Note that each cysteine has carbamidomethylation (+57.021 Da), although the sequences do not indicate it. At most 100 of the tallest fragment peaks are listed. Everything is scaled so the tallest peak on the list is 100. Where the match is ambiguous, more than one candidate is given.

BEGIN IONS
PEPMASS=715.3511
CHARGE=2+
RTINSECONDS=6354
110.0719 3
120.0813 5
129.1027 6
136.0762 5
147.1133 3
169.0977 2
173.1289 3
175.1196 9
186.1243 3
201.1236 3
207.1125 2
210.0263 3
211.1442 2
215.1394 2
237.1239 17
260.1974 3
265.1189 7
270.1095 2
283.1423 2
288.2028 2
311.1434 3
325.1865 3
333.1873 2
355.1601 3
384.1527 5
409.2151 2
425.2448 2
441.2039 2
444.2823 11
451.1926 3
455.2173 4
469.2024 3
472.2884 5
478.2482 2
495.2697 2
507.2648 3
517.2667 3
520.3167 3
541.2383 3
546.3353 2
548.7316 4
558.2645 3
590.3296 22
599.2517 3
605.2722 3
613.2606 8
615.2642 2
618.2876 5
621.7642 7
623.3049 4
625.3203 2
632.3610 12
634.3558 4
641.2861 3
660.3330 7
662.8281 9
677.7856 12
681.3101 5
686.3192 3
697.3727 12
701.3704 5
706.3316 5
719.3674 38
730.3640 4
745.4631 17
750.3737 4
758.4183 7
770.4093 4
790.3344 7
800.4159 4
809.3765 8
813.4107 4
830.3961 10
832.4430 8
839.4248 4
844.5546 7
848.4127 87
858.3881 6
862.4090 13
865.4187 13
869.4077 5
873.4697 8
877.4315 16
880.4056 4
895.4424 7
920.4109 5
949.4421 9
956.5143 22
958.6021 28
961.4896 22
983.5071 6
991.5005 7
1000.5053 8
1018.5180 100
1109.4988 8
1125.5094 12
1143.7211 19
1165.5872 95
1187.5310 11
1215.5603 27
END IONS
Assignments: 175.1196 (y1) | 333.1873 (y3) | 590.3296 (y6) | 719.3674 (y7) | 848.4127 (y8) | 961.4896 (y9) | 1018.5180 (y10) | 1165.5872 (y11) | 265.1189 (b2) | 469.2024 (b4) | 830.3961 (y8-H2O) | 1000.5053 (y10-H2O) | 451.1926 (b4-H2O) | 237.1239 (a2) | 173.1289 (internal SL-CO) | 201.1236 (internal SL) | 120.0813 (imm. F) | 136.0762 (imm. Y)
Best hit: TYFGIEEGSLSAR (99%)
Chemical formula: C63H96N16O22; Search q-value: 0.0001; Order taken from the database: T1-Y2, G8-L10, S11-A12

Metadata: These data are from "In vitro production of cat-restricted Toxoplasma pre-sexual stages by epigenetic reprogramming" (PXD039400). Species in the dataset: Homo sapiens and Toxoplasma gondii RH. Sample details: strain: RH AP2XII-1 mAID / AP2XI-2 mAID; material: infected human foreskin fibroblast cells; genotype: AP2XII-1 and AP2XI-2 conditional double knockdown (auxin-inducible degron); treatment: indole-3-acetic acid (AP2 depletion); time: 48 h; medium: DMEM with 10% fetal bovine serum. The proteins underwent trypsin digestion. Instrument: Q Exactive HF.